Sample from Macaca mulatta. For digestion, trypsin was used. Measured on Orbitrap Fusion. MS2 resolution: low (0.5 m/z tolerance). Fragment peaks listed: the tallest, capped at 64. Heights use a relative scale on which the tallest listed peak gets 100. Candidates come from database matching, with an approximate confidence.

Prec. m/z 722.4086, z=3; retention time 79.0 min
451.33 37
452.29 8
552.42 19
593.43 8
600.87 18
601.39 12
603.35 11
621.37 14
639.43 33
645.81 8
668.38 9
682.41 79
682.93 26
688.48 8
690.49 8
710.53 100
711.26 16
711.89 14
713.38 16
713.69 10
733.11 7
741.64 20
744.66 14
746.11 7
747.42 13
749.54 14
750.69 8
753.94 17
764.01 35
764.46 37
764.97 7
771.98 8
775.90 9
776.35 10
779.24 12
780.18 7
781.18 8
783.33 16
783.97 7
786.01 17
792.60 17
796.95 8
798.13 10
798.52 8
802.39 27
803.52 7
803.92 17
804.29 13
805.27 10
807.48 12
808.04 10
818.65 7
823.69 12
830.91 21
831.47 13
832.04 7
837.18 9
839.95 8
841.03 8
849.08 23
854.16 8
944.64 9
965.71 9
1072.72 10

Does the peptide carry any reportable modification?
Yes; a TMTpro tag on the N-terminus and a TMTpro tag on K14.

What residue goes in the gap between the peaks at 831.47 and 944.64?
Delta = 113.17; match: leucine or isoleucine (L/I) (residue mass 113.08).

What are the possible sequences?
[+304.2071]-TGSAPILQQYYSTK[+304.2071] (prob. 99%)

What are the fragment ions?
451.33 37 y1
452.29 8 y1 M+1
552.42 19 y2
593.43 8 a4
600.87 18 b9++
601.39 12 unassigned
603.35 11 b4-H2O
621.37 14 b4
639.43 33 y3
645.81 8 unassigned
668.38 9 unassigned
682.41 79 b10++
682.93 26 unassigned
688.48 8 unassigned
690.49 8 a5
710.53 100 unassigned
711.26 16 unassigned
711.89 14 unassigned
713.38 16 unassigned
713.69 10 unassigned
733.11 7 unassigned
741.64 20 unassigned
744.66 14 unassigned
746.11 7 unassigned
747.42 13 unassigned
749.54 14 unassigned
750.69 8 unassigned
753.94 17 unassigned
764.01 35 b11++
764.46 37 unassigned
764.97 7 unassigned
771.98 8 unassigned
775.90 9 unassigned
776.35 10 unassigned
779.24 12 unassigned
780.18 7 unassigned
781.18 8 unassigned
783.33 16 unassigned
783.97 7 unassigned
786.01 17 unassigned
792.60 17 unassigned
796.95 8 unassigned
798.13 10 unassigned
798.52 8 unassigned
802.39 27 y4
803.52 7 unassigned
803.92 17 unassigned
804.29 13 unassigned
805.27 10 unassigned
807.48 12 b12++
808.04 10 unassigned
818.65 7 unassigned
823.69 12 unassigned
830.91 21 unassigned
831.47 13 b6
832.04 7 unassigned
837.18 9 unassigned
839.95 8 unassigned
841.03 8 unassigned
849.08 23 b13-H2O++
854.16 8 unassigned
944.64 9 b7
965.71 9 unassigned
1072.72 10 b8

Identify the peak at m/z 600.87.
Ion b9++ is the peak at m/z 600.87: the first 9 residues (TGSAPILQQ), charge 2+.

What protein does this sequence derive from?
Protein-glutamine gamma-glutamyltransferase 4 (TGM4, A0A5F8AHV0), residues 247 to 260; number of other genes with the same peptide: 1.

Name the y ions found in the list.
y1, y2, y3 and y4.